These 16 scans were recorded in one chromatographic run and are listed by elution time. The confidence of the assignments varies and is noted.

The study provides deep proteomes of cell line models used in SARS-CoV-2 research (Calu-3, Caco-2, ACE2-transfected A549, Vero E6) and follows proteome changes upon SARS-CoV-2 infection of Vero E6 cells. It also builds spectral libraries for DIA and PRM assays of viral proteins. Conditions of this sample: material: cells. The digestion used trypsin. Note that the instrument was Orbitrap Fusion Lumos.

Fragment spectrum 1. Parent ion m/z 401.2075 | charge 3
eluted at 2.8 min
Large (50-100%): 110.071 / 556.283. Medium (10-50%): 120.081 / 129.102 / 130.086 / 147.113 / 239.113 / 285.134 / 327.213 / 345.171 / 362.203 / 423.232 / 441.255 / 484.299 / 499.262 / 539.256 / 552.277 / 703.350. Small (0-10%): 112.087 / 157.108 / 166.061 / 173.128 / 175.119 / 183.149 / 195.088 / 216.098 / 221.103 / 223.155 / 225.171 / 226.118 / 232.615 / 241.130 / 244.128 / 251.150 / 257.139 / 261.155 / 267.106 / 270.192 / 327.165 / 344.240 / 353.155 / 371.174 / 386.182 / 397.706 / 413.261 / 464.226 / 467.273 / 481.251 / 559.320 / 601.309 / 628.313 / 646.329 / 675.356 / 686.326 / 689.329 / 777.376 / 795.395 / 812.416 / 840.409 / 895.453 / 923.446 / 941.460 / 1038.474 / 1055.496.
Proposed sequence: none found

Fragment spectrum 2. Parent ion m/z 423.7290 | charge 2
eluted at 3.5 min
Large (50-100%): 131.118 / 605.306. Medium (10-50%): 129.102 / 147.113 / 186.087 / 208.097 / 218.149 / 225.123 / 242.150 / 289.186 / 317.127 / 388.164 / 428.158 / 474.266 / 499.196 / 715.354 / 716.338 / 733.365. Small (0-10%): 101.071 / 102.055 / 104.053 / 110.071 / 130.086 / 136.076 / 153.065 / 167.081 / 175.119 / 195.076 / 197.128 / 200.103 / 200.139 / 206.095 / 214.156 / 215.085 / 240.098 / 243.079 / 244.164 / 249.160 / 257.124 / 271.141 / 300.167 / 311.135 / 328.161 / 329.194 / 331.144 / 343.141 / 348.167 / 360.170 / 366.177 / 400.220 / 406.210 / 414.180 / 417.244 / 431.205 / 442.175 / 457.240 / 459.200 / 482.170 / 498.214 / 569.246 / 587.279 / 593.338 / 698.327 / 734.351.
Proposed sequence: LQMGQAAK - firm
Error: +0.6 ppm | Cleavages seen: 7 of 7 | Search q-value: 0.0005
Fragment assignments: 605.306 = y6, 716.338 = y7-NH3, 474.266 = y5, 242.150 = b2, 289.186 = y3, 317.127 = internal-QMG, 218.149 = y2, 225.123 = b2-NH3, 147.113 = y1, 129.102 = y1-H2O, 388.164 = internal-MGQA, 733.365 = y7, 186.087 = internal-GQ, 257.124 = internal-GQA, 101.071 = Imm-Q, 130.086 = y1-NH3, 457.240 = y5-NH3, 328.161 = internal-GQAA, 400.220 = y4-NH3, 417.244 = y4, 104.053 = Imm-M, 214.156 = a2, 200.139 = y2-H2O, 200.103 = internal-QA, 271.141 = internal-QAA

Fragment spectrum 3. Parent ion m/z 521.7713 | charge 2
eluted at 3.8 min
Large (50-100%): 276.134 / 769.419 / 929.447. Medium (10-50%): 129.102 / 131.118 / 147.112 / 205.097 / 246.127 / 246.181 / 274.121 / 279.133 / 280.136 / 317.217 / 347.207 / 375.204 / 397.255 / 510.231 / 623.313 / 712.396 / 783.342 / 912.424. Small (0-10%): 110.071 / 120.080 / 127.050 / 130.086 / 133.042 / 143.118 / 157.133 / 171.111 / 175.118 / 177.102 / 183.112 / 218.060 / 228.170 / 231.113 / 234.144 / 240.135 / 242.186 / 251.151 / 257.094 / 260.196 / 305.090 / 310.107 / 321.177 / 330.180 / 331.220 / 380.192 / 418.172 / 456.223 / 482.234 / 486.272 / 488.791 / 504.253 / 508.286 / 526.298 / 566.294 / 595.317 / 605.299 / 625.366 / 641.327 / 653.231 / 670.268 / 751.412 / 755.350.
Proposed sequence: LC[+57.0215]GSVEHLK - firm
Error: +0.3 ppm | Cleavages seen: 8 of 8 | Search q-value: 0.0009
Fragment assignments: 769.419 = y7, 929.447 = y8, 147.112 = y1, 912.424 = y8-NH3, 129.102 = y1-H2O, 274.121 = b2, 397.255 = y3, 712.396 = y6, 246.127 = a2, 783.342 = b7, 526.298 = y4, 130.086 = y1-NH3, 456.223 = y8-H2O++, 625.366 = y5, 260.196 = y2, 251.151 = internal-HL, 751.412 = y7-H2O, 110.071 = Imm-H, 133.042 = Imm-C(cam), 218.060 = internal-C[+57.0215]G, 242.186 = y2-H2O, 755.350 = a7, 508.286 = y4-H2O, 305.090 = internal-C[+57.0215]GS, 418.172 = b4, 380.192 = internal-EHL

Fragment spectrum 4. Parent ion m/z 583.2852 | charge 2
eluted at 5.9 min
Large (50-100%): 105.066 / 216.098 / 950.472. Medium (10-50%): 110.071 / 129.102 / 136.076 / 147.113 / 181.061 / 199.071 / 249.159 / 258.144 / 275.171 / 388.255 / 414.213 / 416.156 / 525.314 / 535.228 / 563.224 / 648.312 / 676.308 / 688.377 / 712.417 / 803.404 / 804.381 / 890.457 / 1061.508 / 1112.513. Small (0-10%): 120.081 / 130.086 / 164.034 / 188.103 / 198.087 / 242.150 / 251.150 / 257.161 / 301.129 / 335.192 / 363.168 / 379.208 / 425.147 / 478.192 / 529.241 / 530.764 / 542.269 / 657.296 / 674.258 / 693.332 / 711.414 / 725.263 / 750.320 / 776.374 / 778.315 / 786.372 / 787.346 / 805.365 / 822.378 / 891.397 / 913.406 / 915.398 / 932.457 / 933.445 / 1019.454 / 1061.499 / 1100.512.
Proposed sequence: no peptide assigned

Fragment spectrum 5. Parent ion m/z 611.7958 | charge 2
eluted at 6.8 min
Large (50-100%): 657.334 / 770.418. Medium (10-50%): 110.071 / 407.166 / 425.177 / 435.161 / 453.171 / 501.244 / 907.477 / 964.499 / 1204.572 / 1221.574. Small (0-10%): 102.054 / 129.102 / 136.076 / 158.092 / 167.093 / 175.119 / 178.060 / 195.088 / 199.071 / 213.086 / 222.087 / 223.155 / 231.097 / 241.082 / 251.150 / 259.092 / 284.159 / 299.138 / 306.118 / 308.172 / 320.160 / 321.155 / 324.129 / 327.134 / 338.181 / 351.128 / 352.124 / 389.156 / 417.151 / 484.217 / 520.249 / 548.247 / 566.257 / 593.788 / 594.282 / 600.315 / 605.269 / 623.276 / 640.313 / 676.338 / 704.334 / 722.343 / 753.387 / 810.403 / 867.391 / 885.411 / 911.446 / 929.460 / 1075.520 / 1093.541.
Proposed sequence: no peptide assigned

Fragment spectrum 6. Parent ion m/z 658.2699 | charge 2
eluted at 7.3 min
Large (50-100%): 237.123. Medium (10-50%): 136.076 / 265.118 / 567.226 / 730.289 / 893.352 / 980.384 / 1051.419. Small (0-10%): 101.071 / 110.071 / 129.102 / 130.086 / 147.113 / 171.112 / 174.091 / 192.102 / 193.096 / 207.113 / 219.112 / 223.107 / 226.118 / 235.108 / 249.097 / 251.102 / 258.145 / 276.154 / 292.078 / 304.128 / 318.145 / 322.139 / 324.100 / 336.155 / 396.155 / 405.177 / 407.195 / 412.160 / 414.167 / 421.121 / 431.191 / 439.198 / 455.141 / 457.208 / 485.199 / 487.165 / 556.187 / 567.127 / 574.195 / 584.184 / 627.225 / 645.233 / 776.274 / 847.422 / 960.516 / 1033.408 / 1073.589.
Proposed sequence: TYASYYC[+57.0215]MEK - firm
Error: -0.6 ppm | Cleavages seen: 8 of 9 | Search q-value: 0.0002
Fragment assignments: 237.123 = a2, 1051.419 = y8, 265.118 = b2, 980.384 = y7, 136.076 = Imm-Y, 567.226 = y4, 730.289 = y5, 893.352 = y6, 407.195 = y3, 324.100 = internal-YC[+57.0215], 1033.408 = y8-H2O, 147.113 = y1, 304.128 = internal-YAS-H2O, 336.155 = b3, 421.121 = internal-C[+57.0215]ME, 129.102 = y1-H2O, 258.145 = y2-H2O, 487.165 = internal-YYC[+57.0215], 322.139 = internal-YAS, 207.113 = internal-YA-CO, 276.154 = y2, 292.078 = internal-C[+57.0215]M, 584.184 = internal-YC[+57.0215]ME, 574.195 = internal-SYYC[+57.0215], 396.155 = internal-SYY-H2O, 223.107 = internal-SY-CO, 235.108 = internal-YA, 130.086 = y1-NH3, 414.167 = internal-SYY, 251.102 = internal-SY, 405.177 = b4-H2O, 485.199 = internal-YASY, 318.145 = b3-H2O, 455.141 = internal-YC[+57.0215]M

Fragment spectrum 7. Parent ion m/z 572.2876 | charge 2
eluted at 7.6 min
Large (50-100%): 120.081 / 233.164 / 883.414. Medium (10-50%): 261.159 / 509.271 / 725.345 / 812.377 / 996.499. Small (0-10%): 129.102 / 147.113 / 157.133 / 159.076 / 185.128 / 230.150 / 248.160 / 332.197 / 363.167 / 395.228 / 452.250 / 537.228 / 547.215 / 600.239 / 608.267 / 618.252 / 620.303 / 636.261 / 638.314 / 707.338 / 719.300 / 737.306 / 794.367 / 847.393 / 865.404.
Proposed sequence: unidentified

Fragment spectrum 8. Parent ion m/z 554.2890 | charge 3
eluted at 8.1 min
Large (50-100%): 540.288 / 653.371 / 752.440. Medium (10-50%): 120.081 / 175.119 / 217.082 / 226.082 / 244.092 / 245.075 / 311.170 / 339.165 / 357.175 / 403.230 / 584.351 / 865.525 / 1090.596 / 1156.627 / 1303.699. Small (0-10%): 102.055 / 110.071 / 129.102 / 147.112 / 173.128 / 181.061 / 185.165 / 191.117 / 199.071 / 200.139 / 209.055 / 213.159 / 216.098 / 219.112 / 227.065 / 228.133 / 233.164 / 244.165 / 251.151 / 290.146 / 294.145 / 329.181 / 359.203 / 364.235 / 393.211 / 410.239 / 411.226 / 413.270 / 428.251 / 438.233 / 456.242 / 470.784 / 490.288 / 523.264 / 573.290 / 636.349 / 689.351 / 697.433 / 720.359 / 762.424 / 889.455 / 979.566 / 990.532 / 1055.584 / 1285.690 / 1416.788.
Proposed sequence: unassigned
Part of the spectrum fits: ENLVLHLDR [z=2] - 175.119 = y1, 244.092 = b2, 290.146 = y2, 357.175 = b3, 403.230 = y3, 456.242 = b4, 540.288 = y4, 653.371 = y5, 752.440 = y6, 865.525 = y7, 979.566 = y8

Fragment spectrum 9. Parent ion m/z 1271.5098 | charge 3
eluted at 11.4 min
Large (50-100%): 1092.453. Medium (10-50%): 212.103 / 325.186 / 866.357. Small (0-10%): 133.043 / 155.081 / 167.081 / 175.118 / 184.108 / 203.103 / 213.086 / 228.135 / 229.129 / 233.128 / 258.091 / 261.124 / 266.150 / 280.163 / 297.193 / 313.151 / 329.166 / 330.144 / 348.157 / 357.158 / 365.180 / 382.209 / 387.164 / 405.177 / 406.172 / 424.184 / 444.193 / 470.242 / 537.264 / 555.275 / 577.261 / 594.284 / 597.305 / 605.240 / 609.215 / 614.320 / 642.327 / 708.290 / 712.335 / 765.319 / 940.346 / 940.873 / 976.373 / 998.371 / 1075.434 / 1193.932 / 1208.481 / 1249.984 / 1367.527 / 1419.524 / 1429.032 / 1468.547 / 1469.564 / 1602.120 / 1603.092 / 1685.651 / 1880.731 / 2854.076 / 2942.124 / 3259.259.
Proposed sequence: unassigned

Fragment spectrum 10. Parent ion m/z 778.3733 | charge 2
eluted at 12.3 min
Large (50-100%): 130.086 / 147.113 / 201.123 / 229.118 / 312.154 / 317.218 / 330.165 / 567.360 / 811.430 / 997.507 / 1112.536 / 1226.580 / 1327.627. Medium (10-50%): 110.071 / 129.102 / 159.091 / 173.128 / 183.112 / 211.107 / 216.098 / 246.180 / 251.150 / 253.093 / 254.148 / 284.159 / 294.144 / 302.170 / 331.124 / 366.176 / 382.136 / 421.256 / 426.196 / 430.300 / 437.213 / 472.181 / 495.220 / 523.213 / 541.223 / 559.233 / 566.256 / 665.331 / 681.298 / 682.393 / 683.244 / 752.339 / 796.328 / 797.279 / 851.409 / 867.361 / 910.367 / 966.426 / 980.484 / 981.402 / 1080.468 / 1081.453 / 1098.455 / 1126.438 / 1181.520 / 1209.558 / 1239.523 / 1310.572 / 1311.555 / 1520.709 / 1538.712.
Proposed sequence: no confident match

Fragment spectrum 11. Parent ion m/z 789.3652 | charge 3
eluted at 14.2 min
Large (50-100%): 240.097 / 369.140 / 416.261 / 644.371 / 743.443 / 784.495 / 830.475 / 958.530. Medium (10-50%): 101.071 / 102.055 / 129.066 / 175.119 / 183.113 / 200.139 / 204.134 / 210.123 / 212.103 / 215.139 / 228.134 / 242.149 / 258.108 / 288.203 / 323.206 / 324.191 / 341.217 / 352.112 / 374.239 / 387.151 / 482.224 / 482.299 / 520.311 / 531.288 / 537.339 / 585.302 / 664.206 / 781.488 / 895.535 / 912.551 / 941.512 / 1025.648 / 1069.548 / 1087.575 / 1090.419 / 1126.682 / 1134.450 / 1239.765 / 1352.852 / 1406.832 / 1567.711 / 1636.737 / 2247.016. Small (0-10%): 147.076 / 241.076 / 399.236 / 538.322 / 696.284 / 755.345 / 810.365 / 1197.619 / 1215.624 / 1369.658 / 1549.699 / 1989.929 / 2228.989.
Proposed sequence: none found

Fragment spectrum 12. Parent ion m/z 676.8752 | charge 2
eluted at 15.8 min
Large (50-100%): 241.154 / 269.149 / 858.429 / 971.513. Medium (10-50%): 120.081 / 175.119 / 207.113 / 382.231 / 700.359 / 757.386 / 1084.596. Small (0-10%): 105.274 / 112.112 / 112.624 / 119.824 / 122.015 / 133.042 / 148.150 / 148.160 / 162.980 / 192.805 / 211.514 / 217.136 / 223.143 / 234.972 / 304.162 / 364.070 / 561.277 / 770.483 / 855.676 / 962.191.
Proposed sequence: unknown

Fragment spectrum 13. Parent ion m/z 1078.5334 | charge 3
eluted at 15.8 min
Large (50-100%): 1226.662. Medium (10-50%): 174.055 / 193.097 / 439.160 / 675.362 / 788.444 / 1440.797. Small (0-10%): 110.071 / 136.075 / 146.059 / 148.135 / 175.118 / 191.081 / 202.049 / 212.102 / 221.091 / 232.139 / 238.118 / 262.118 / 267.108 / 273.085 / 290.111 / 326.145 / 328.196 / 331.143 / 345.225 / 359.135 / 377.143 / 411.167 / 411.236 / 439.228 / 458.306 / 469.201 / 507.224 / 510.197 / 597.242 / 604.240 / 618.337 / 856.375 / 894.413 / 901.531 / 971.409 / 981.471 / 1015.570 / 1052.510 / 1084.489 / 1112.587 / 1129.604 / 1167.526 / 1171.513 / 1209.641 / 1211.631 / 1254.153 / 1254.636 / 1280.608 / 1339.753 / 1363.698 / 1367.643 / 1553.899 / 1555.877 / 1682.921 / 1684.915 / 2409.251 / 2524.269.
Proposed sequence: unidentified

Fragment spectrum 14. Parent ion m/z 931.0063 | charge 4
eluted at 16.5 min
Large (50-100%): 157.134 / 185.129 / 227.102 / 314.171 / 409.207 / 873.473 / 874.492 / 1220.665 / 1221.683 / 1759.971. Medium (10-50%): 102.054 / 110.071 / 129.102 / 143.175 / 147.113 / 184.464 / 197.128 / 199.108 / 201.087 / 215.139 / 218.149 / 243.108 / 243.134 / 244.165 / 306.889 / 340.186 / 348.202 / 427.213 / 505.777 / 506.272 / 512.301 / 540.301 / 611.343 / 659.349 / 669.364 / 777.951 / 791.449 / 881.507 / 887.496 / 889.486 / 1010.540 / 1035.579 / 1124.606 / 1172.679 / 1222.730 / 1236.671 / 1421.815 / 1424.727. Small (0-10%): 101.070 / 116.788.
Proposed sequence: IAELEM[+15.9949]GLLHLQQNIEIPEISLPIHPMITNVAK - good
Error: -0.9 ppm | Cleavages seen: 9 of 32 | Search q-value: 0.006
Fragment assignments: 1759.971 = y16, 314.171 = b3, 873.473 = y8, 185.129 = b2, 1220.665 = y11, 157.134 = a2, 340.186 = internal-EIP, 1010.540 = y9, 110.071 = Imm-H, 1236.671 = b11, 147.113 = y1, 218.149 = y2, 505.777 = y9++, 129.102 = y1-H2O, 348.202 = internal-PIH, 540.301 = internal-PEISL, 102.054 = Imm-E, 101.070 = Imm-Q

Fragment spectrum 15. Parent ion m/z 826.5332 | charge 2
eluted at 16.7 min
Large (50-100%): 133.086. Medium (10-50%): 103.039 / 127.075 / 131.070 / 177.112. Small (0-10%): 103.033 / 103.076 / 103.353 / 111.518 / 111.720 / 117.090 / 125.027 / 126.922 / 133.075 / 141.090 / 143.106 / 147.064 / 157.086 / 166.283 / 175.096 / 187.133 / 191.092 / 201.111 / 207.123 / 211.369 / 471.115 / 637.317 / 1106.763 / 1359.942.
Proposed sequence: no reliable match

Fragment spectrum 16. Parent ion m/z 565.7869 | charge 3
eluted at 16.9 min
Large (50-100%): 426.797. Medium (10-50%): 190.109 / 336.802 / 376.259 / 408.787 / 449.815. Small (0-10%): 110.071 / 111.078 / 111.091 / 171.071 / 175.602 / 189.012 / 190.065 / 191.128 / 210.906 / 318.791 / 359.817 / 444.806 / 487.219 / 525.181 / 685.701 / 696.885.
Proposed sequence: unassigned